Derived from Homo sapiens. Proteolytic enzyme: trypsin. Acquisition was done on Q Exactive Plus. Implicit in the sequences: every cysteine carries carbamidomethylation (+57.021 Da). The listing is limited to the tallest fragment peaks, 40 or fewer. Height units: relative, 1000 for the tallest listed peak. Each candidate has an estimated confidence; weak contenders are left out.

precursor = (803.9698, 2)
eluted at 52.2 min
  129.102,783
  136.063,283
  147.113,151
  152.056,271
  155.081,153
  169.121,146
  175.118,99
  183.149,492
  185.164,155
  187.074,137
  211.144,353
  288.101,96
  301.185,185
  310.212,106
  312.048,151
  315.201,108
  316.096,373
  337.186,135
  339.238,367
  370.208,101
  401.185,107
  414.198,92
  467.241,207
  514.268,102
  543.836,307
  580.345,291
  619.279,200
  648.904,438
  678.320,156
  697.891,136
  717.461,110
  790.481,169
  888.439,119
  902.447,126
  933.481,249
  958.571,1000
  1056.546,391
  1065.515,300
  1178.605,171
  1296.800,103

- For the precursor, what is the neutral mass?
  The m/z less the proton mass (1.00728), all multiplied by 2, is 1605.925 Da.

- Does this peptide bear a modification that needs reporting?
  The answer is yes: phosphorylation on S12.

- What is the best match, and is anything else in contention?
  LVPIKPAPLPLS[+79.9663]PGK (99%)

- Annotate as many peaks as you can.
  147.11 [y1] | 301.19 [y3] | 678.32 [y6] | 1056.55 [y10] | 697.89 [y13²⁺] | 310.21 [b3] | 129.10 [y1-H2O] | 370.21 [y4-H3PO4] | 580.35 [y6-H3PO4] | 790.48 [y8-H3PO4] | 958.57 [y10-H3PO4] | 543.84 [y11-H3PO4²⁺] | 1296.80 [y13-H3PO4] | 648.90 [y13-H3PO4²⁺] | 185.16 [a2] | 339.24 [internal PIK]